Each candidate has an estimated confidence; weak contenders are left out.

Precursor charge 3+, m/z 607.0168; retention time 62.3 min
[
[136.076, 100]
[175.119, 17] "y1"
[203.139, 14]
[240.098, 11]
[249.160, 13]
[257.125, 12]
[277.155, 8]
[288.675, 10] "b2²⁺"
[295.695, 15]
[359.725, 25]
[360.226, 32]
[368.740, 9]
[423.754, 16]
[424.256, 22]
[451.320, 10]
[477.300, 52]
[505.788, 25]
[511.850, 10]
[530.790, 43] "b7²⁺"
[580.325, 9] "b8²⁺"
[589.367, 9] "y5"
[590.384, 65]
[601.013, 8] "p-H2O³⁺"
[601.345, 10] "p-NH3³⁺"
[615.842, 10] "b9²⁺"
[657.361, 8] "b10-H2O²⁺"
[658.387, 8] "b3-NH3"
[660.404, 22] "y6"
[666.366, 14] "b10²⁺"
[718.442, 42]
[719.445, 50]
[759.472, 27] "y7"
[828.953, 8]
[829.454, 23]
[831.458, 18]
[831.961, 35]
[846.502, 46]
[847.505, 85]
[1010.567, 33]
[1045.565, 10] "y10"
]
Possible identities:
1) [TMTpro]-RDVVGNDVATILSR (confidence 0.99)
Modifications: a TMTpro tag on the N-terminus
Elemental formula: C71[13C]7H136N22[15N]2O25
Calculated monoisotopic mass: 1818.0284 Da
Error: +0.1 ppm
Cleavages seen: 7 of 13
Species: Mus musculus
Residues the ladder does not order: R1-D2, G5-D7, I11-S13

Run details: The sample was prepared from Mus musculus. Digestion enzyme: trypsin. Fragmentation = HCD.